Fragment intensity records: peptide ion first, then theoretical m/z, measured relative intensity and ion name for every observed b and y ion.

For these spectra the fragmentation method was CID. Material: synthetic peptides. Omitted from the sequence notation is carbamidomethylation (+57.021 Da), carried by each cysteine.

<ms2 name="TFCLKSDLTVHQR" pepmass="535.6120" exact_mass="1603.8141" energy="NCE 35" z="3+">
<mz>152.09 175.12 220.62 249.12 270.16 303.18 320.68 325.67 369.19 377.22 409.15 426.70 434.74 440.24 478.25 483.24 522.24 539.30 542.30 583.30 598.84 640.35 650.33 651.83 678.86 715.86 737.37 752.39 753.44 852.39 868.46 955.50 965.48 1066.52 1083.59 1165.59</mz>
<intensity>1 1 26 7 5 8 5 1 1 23 4 1 1 30 7 1 3 2 4 1 18 11 1 5 100 3 1 5 3 15 1 3 4 4 1 2</intensity>
<ion>"y2++" "y1" "y3++" "b2" "y4++" "y2" "y5++" "b5++" "b6++" "y6++" "b3" "b7++" "y7++" "y3" "y8++" "b8++" "b4" "y4" "y9++" "b10++" "y10++" "y5" "b5" "b11++" "y11++" "b12++" "b6" "y12++" "y6" "b7" "y7" "y8" "b8" "b9" "y9" "b10"</ion>
</ms2>

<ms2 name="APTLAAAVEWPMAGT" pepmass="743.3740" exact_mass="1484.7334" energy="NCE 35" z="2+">
<mz>248.12 270.14 379.16 383.23 454.27 476.22 525.30 596.34 662.30 695.41 791.34 824.45 890.41 961.44 1010.53 1032.48 1103.52 1107.58 1216.60 1238.62 1309.66 1317.65 1366.68</mz>
<intensity>1 2 1 3 8 56 16 46 100 62 43 55 30 12 69 6 5 2 2 17 7 1 1</intensity>
<ion>"y3" "b3" "y4" "b4" "b5" "y5" "b6" "b7" "y6" "b8" "y7" "b9" "y8" "y9" "b10" "y10" "y11" "b11" "y12" "b12" "b13" "y13" "b14"</ion>
</ms2>

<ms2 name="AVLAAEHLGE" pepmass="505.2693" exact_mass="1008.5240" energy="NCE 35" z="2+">
<mz>148.06 171.11 205.08 284.20 318.17 328.16 346.69 355.23 363.67 403.23 420.22 426.27 431.74 455.22 469.75 555.31 584.27 655.30 692.37 726.34 805.46 839.43 862.48 938.49</mz>
<intensity>2 16 8 24 6 2 1 21 1 1 100 19 7 11 3 8 25 60 12 69 22 83 23 1</intensity>
<ion>"y1" "b2" "y2" "b3" "y3" "y6++" "b7++" "b4" "y7++" "b8++" "y8++" "b5" "b9++" "y4" "y9++" "b6" "y5" "y6" "b7" "y7" "b8" "y8" "b9" "y9"</ion>
</ms2>

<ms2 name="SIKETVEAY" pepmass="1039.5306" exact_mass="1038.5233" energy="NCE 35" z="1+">
<mz>329.22 382.16 458.26 481.23 559.31 582.28 658.38 711.32 787.42 839.41 858.46 952.50</mz>
<intensity>3 1 26 1 11 1 100 6 35 24 99 1</intensity>
<ion>"b3" "y3" "b4" "y4" "b5" "y5" "b6" "y6" "b7" "y7" "b8" "y8"</ion>
</ms2>

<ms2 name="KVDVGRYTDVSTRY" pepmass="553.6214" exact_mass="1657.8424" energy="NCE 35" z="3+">
<mz>169.59 182.08 228.17 263.63 313.17 328.20 338.18 343.20 409.73 439.23 442.27 460.25 499.29 502.74 517.77 526.26 567.30 580.79 609.30 610.82 625.33 658.83 661.34 716.35 739.39 740.36 765.88 818.45 841.41 1004.47 1034.53</mz>
<intensity>1 1 2 1 1 1 1 3 1 1 1 1 9 1 11 4 1 1 11 1 15 33 1 100 3 3 96 1 1 1 1</intensity>
<ion>"y2++" "y1" "b2" "y4++" "y5++" "b6++" "y2" "b3" "b7++" "y3" "b4" "b8++" "b5" "y8++" "b9++" "y4" "b10++" "y9++" "y10++" "b11++" "y5" "y11++" "b12++" "y12++" "b13++" "y6" "y13++" "b7" "y7" "y8" "b9"</ion>
</ms2>

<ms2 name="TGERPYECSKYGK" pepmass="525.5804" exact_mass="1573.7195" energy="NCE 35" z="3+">
<mz>159.08 184.10 204.13 222.61 248.15 271.14 288.12 367.20 371.68 417.19 436.20 444.22 495.29 497.21 540.72 541.27 566.26 582.32 604.77 644.31 686.30 704.34 708.83 714.81 737.34 742.36 833.38 871.40 993.41 1034.46 1080.44 1131.51</mz>
<intensity>8 2 9 4 3 4 6 23 39 34 8 13 41 24 2 7 18 43 10 40 30 25 59 33 100 50 35 6 5 1 6 2</intensity>
<ion>"b2" "y3++" "y2" "b4++" "y4++" "b5++" "b3" "y3" "y6++" "b7++" "y7++" "b4" "y4" "b8++" "b9++" "b5" "y9++" "y5" "b10++" "y10++" "b11++" "b6" "y11++" "b12++" "y12++" "y6" "b7" "y7" "b8" "y8" "b9" "y9"</ion>
</ms2>

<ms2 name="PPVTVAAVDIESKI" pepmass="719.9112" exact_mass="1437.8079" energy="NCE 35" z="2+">
<mz>260.20 294.18 347.23 395.23 402.23 473.27 476.27 494.30 565.33 573.32 589.36 636.37 671.38 704.38 735.44 803.45 850.47 874.49 945.53 963.55 1044.59 1092.59 1145.64 1179.63 1244.71 1307.72 1341.76</mz>
<intensity>8 14 29 10 1 1 19 18 16 7 48 27 11 15 32 13 100 19 45 25 12 75 22 37 7 3 7</intensity>
<ion>"y2" "b3" "y3" "b4" "y7++" "y9++" "y4" "b5" "b6" "y11++" "y5" "b7" "y13++" "y6" "b8" "y7" "b9" "y8" "y9" "b10" "y10" "b11" "y11" "b12" "y12" "b13" "y13"</ion>
</ms2>

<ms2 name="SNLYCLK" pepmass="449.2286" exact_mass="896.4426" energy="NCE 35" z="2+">
<mz>147.11 202.08 260.20 315.17 348.69 405.71 420.23 478.23 583.29 638.26 696.37 751.34 810.42</mz>
<intensity>16 52 5 30 10 4 48 4 86 2 100 5 2</intensity>
<ion>"y1" "b2" "y2" "b3" "y5++" "y6++" "y3" "b4" "y4" "b5" "y5" "b6" "y6"</ion>
</ms2>

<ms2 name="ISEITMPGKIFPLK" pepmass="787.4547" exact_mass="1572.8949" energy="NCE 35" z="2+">
<mz>260.20 330.17 357.25 443.25 450.29 479.26 504.32 544.30 566.33 609.33 617.40 622.88 675.34 687.40 714.40 730.91 745.50 772.39 802.52 829.41 899.57 957.51 1030.61 1070.59 1131.66 1217.66 1244.74 1314.71 1373.79 1427.80 1460.82</mz>
<intensity>2 6 14 4 3 1 9 16 3 2 6 15 16 15 5 14 10 9 4 1 100 2 24 6 31 11 5 2 2 3 1</intensity>
<ion>"y2" "b3" "y3" "b4" "y8++" "b9++" "y4" "b5" "y10++" "b11++" "y5" "y11++" "b6" "y12++" "b13++" "y13++" "y6" "b7" "y7" "b8" "y8" "b9" "y9" "b10" "y10" "b11" "y11" "b12" "y12" "b13" "y13"</ion>
</ms2>

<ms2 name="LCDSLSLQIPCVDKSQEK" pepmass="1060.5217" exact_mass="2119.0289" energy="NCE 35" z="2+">
<mz>389.15 404.21 476.18 491.25 545.76 589.27 602.31 619.34 666.33 676.30 722.88 734.37 766.39 789.38 815.40 822.93 833.44 858.92 866.45 917.44 923.96 987.47 993.47 1003.98 1030.52 1090.52 1127.58 1203.60 1287.61 1331.66 1386.68 1444.75 1501.70 1531.78 1644.86 1716.83 1731.89 1844.89</mz>
<intensity>1 1 1 4 1 2 1 11 1 2 1 6 3 3 3 2 4 2 14 9 7 6 4 4 22 100 1 25 1 9 2 5 4 13 1 1 1 2</intensity>
<ion>"b3" "y3" "b4" "y4" "y9++" "b5" "y10++" "y5" "y11++" "b6" "y12++" "y6" "y13++" "b7" "b14++" "y14++" "y7" "b15++" "y15++" "b8" "y16++" "b17++" "y8" "y17++" "b9" "y9" "b10" "y10" "b11" "y11" "b12" "y12" "b13" "y13" "y14" "b15" "y15" "b16"</ion>
</ms2>

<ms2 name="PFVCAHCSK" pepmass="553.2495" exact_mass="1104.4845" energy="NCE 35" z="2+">
<mz>234.14 245.13 266.12 344.20 381.65 394.18 431.19 480.20 504.23 504.72 531.23 575.26 602.27 712.32 762.30 861.37 872.35 959.39 1008.44</mz>
<intensity>6 49 1 21 4 25 17 8 44 44 100 8 26 24 80 94 14 17 11</intensity>
<ion>"y2" "b2" "y4++" "b3" "y6++" "y3" "y7++" "b8++" "b4" "y8++" "y4" "b5" "y5" "b6" "y6" "y7" "b7" "b8" "y8"</ion>
</ms2>

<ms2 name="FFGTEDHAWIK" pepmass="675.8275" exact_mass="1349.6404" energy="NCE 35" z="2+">
<mz>260.20 295.14 327.69 352.17 385.20 446.28 449.72 453.19 453.21 500.25 517.31 528.76 546.23 582.26 602.29 602.77 654.37 697.28 769.40 834.34 898.44 905.38 999.49 1056.51 1091.46 1203.58 1204.54</mz>
<intensity>9 15 1 5 2 18 2 4 4 5 19 92 4 3 61 61 31 5 27 11 31 18 15 100 26 4 35</intensity>
<ion>"y2" "b2" "y5++" "b3" "y6++" "y3" "y7++" "b8++" "b4" "y8++" "y4" "y9++" "b9++" "b5" "y10++" "b10++" "y5" "b6" "y6" "b7" "y7" "b8" "y8" "y9" "b9" "y10" "b10"</ion>
</ms2>